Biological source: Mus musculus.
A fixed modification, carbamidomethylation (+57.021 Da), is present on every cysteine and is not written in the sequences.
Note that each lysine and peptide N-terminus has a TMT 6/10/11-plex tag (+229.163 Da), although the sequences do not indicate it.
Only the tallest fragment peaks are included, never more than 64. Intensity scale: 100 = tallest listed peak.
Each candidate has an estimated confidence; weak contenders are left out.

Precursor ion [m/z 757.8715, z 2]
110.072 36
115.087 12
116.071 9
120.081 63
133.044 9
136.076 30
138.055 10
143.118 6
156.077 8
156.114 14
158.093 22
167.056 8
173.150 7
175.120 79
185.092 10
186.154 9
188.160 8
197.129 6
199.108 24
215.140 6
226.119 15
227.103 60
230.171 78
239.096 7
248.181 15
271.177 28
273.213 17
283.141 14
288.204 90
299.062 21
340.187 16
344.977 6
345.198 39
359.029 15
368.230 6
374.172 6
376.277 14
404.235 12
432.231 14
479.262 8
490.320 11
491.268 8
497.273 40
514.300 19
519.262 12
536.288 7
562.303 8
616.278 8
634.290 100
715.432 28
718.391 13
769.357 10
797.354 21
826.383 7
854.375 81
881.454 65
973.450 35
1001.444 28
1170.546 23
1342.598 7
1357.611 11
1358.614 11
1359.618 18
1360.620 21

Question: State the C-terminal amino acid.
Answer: R, arginine.

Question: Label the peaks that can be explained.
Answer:
- y1, 175.120
- y2, 288.204
- y4, 514.300
- y6, 718.391
- y7, 881.454
- y10, 1170.546
- b1, 345.198
- b2, 432.231
- b3, 519.262
- b4, 634.290
- b5, 797.354
- b6, 854.375
- b7, 1001.444
- y1-NH3, 158.093
- y2-NH3, 271.177
- y4-NH3, 497.273
- b4-H2O, 616.278
- a2, 404.235
- a3, 491.268
- a5, 769.357
- a6, 826.383
- a7, 973.450
- internal-PE-CO, 199.108
- internal-PE, 227.103
- internal-PEI, 340.187
- internal-FPE, 374.172
- immonium F, 120.081
- immonium Y, 136.076
- tag ion, 230.171

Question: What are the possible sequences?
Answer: N[Deamidated]SSDYGFPEIR
Match probability: 0.99

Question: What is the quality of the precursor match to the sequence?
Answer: The theoretical value, m/z 757.8699, yields a relative error of +2.2 ppm.